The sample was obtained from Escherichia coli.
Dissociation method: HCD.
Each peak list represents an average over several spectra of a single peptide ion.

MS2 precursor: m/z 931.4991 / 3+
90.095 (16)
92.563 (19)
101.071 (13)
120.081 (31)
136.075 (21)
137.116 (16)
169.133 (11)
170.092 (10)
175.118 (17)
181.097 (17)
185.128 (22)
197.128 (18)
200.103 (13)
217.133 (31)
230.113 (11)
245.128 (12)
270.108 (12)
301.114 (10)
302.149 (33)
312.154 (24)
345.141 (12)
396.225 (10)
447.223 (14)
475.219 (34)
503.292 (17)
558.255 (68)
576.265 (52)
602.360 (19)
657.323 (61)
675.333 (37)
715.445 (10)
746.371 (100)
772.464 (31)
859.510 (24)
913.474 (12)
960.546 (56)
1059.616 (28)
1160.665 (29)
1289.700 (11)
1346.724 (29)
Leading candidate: VGDYTVA[Trimethyl]IGNPFGLGETVTSGIVSALGR
ID confidence: fairly confident, 90%
Mods: trimethylation on A7; Protein match: Periplasmic serine endoprotease DegP (degP, P0C0V0); Position in protein: 186-213; Organism: Escherichia coli
Annotation:
90.095 (16) "unknown"
92.563 (19) "unknown"
101.071 (13) "unknown"
120.081 (31) "imm(F)"
136.075 (21) "imm(Y)"
137.116 (16) "unknown"
169.133 (11) "unknown"
170.092 (10) "unknown"
175.118 (17) "y1"
181.097 (17) "unknown"
185.128 (22) "unknown"
197.128 (18) "unknown"
200.103 (13) "unknown"
217.133 (31) "unknown"
230.113 (11) "unknown"
245.128 (12) "unknown"
270.108 (12) "unknown"
301.114 (10) "unknown"
302.149 (33) "internal PFG"
312.154 (24) "unknown"
345.141 (12) "unknown"
396.225 (10) "unknown"
447.223 (14) "unknown"
475.219 (34) "unknown"
503.292 (17) "y5"
558.255 (68) "unknown"
576.265 (52) "unknown"
602.360 (19) "y6"
657.323 (61) "unknown"
675.333 (37) "unknown"
715.445 (10) "y7"
746.371 (100) "unknown"
772.464 (31) "y8"
859.510 (24) "unknown"
913.474 (12) "unknown"
960.546 (56) "y10"
1059.616 (28) "y11"
1160.665 (29) "y12"
1289.700 (11) "y13"
1346.724 (29) "y14"